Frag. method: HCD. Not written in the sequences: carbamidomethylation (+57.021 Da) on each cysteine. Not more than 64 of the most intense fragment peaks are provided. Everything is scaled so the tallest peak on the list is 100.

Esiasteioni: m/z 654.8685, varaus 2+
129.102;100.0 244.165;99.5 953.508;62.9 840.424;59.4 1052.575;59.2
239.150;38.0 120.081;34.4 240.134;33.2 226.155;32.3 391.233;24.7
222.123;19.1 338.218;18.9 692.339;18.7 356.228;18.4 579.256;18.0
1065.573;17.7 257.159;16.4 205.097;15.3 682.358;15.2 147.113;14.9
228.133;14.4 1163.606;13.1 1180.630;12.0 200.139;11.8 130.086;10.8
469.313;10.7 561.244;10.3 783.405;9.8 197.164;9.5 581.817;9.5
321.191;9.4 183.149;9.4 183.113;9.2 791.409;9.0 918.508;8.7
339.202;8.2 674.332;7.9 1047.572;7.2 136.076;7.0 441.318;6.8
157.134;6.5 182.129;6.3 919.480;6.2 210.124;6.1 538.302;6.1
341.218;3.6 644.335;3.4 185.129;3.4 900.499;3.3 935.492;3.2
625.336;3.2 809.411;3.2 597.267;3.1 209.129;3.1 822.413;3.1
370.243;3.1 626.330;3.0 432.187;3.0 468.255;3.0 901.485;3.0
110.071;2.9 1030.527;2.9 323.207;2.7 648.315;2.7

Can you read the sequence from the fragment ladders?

From precursor m/z 654.8685 and charge 2+, the neutral mass comes to 1307.722 Da.

Take water plus a proton (19.018) as the start and read the y series from the C-terminus:
y1 147.113: +128.095 = K
y2 244.165: +97.052 = P
y3 391.233: +147.068 = F
y4 538.302: +147.069 = F
y5 625.336: +87.034 = S
y6 682.358: +57.022 = G
y7 783.405: +101.047 = T
y8 840.424: +57.019 = G
y9 953.508: +113.084 = L/I
y10 1052.575: +99.067 = V
y11 1180.630: +128.055 = Q
The gap from the last y ion to the whole peptide (MH+) is 128.10, which corresponds to K

The b series goes from the N-terminus, and its starting value is a proton (1.007):
b2 257.159: +256.152 = a gap, perhaps K + Q
b3 356.228: +99.069 = V
b4 469.313: +113.085 = L/I
b 918.508: +449.195 = an open gap
b 1065.573: +147.065 = F
Going from the last b ion to the whole peptide (MH+ minus water): 225.15 = a gap, perhaps K + P

Matched to KQVIGTGSFFPK, 1307.724 Da calc. Telling L from I takes more than these masses.

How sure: very strong, 99%
Fragment assignments:
imm(F)	120.081
y1-H2O	129.102
y1-NH3	130.086
y1	147.113
internal QV-CO	200.139
y2-H2O	226.155
internal QV	228.133
b2-H2O	239.150
b2-NH3	240.134
y2	244.165
b2	257.159
b3-H2O	338.218
b3-NH3	339.202
internal QVI	341.218
b3	356.228
y3	391.233
a4	441.318
y9-H2O^2	468.255
b4	469.313
y4	538.302
b11^2	581.817
y5	625.336
y6	682.358
y7	783.405
y8-H2O	822.413
y8	840.424
b9-H2O	900.499
b9-NH3	901.485
b9	918.508
y9-H2O	935.492
y9	953.508
b10-H2O	1047.572
y10	1052.575
b10	1065.573
y11-NH3	1163.606
y11	1180.630